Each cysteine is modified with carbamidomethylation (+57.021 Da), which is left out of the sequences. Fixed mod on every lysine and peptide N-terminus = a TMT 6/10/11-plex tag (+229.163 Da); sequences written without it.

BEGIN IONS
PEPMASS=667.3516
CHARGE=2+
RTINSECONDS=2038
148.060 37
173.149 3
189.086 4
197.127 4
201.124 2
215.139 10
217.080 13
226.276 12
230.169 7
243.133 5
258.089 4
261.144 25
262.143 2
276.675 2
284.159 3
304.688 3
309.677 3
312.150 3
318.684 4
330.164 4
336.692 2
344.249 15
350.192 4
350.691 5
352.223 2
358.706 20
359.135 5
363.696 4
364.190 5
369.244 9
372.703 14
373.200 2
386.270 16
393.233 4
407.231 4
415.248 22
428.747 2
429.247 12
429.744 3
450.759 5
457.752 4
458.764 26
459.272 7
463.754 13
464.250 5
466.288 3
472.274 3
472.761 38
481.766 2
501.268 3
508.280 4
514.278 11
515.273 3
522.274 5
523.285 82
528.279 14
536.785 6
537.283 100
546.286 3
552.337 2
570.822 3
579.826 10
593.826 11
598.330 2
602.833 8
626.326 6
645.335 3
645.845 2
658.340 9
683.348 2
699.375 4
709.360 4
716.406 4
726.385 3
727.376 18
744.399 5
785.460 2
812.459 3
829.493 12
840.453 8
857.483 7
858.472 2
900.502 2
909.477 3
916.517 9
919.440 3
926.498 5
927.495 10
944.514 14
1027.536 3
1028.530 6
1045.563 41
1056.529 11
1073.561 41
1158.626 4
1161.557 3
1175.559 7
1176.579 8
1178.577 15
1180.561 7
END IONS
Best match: RPCTLSELE - almost certain, 99%
Elemental formula: C53[13C]4H97N14[15N]O19S | Calculated mass: 1332.6910 Da | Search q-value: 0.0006 | Protein: Prolyl 4-hydroxylase subunit alpha-1 (P4HA1, P13674) | Residues: 526-534 | Observed mass: 1332.689 Da
Ion assignments:
ion	m/z
y1	148.060
internal SE-CO	189.086
internal TL-H2O	197.127
internal LS	201.124
internal TL	215.139
internal SE	217.080
intact tag	230.169
y2-H2O	243.133
internal PC	258.089
y2	261.144
internal LSE	330.164
internal PCT	359.135
b4-H2O^2+	363.696
b4-NH3^2+	364.190
b4^2+	372.703
b1	386.270
b5^2+	429.247
b6-H2O^2+	463.754
b6-NH3^2+	464.250
b6^2+	472.761
b7-H2O^2+	528.279
b7^2+	537.283
b8^2+	593.826
b3-NH3	626.326
parent-H2O^2+	658.340
a4	716.406
b4-H2O	726.385
b4-NH3	727.376
b4	744.399
a5	829.493
b5-NH3	840.453
b5	857.483
a6	916.517
b6-H2O	926.498
b6-NH3	927.495
b6	944.514
a7	1045.563
b7-NH3	1056.529
b7	1073.561

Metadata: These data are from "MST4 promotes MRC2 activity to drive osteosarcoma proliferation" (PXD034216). The biological source of the sample is Homo sapiens. Experimental condition: strain: SaOS-2; material: osteosarcoma cells; tmt mix: MST4 overexpression and empty vector control, three replicates each. Protein cleavage by trypsin. For these measurements the instrument was Orbitrap Fusion and fragmentation was done by HCD.